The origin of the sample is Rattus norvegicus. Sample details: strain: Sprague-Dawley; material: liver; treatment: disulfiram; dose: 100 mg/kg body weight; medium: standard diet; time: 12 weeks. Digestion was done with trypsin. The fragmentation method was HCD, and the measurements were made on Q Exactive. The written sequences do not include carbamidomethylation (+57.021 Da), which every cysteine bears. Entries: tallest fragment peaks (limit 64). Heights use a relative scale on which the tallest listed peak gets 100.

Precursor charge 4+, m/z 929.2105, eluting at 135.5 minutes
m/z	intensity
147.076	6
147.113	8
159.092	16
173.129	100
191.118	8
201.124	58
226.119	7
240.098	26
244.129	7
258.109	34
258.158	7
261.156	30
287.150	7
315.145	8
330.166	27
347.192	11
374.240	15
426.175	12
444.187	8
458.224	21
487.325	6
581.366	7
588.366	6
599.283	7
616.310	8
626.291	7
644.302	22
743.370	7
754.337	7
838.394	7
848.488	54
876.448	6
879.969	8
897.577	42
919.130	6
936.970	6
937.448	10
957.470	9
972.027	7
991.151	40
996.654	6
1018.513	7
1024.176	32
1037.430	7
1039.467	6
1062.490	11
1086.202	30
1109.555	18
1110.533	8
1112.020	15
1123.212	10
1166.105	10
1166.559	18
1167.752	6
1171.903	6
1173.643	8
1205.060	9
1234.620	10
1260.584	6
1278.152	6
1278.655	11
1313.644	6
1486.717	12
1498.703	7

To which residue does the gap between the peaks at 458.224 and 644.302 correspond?
The gap is 186.078, which matches tryptophan (W), residue mass 186.079.

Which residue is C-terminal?
K (lysine).

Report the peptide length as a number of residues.
33 residues.

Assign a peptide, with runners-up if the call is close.
SLEQWVTDEASHLCDALTAEAGRPLDPYTLLNK (99%)

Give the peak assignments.
147.113 [y1], 159.092 [imm W], 173.129 [a2], 201.124 [b2], 240.098 [EQ-H2O internal], 244.129 [y2-NH3], 258.109 [EQ internal], 261.156 [y2], 287.150 [QW-CO internal], 315.145 [QW internal], 330.166 [b3], 374.240 [y3], 426.175 [EQW-H2O internal], 444.187 [EQW internal], 458.224 [b4], 487.325 [y4], 588.366 [y5], 616.310 [a5], 626.291 [b5-H2O], 644.302 [b5], 743.370 [b6], 848.488 [y7], 879.969 [y16 2+], 919.130 [y25 3+], 957.470 [y26 3+], 972.027 [y18 2+], 991.151 [y27 3+], 1024.176 [y28 3+], 1086.202 [y29 3+], 1109.555 [y20 2+], 1166.105 [y21 2+], 1171.903 [y31 3+], 1173.643 [y10], 1234.620 [y22 2+], 1278.152 [y23 2+], 1278.655 [y23 2+ isotope]

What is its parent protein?
Cytochrome P450 2D3 (Cyp2d3, P12938), residues 151 to 183.